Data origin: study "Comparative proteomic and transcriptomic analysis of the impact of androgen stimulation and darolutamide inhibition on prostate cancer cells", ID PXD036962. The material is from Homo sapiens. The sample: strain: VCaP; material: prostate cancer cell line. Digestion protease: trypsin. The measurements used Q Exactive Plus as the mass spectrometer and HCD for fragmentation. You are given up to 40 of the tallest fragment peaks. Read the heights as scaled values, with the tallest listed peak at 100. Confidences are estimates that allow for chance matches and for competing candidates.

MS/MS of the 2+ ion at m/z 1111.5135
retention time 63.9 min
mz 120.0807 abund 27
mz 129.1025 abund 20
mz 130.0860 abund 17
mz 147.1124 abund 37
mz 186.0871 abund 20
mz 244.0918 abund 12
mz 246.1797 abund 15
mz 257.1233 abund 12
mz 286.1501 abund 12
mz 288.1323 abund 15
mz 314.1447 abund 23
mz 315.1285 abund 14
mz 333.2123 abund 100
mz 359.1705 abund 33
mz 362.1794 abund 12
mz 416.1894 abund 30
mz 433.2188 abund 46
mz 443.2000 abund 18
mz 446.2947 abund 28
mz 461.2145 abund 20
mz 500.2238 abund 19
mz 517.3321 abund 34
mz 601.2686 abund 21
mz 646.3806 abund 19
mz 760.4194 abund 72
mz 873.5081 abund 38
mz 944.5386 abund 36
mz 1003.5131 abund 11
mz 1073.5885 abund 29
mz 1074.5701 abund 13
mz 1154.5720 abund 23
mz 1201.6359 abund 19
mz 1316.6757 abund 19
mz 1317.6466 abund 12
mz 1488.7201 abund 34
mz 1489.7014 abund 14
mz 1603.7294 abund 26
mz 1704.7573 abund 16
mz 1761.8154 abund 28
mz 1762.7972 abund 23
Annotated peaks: y3 = 333.2123, y7 = 760.4194, a6 = 433.2188, y8 = 873.5081, y1 = 147.1124, y9 = 944.5386, y5 = 517.3321, y14 = 1488.7201, y10 = 1073.5885, y4 = 446.2947, y17 = 1761.8154, Imm-F = 120.0807, y15 = 1603.7294, b5 = 314.1447, b8-H2O = 601.2686, y1-H2O = 129.1025, b6 = 461.2145, b3 = 186.0871, b7-H2O = 500.2238, y11 = 1201.6359, y6 = 646.3806, y12 = 1316.6757, b6-H2O = 443.2000, y1-NH3 = 130.0860, y2 = 246.1797, int NEA = 315.1285, a5 = 286.1501, int DQ = 244.0918, b4 = 257.1233
Proposed peptide: AGGAGFGTDGDDQEAINEAISVK
Confidence in the match: 99%
Modified residues: none
Molecular formula: C92H144N26O38
Intensity explained: 80%
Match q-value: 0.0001
Organism: Homo sapiens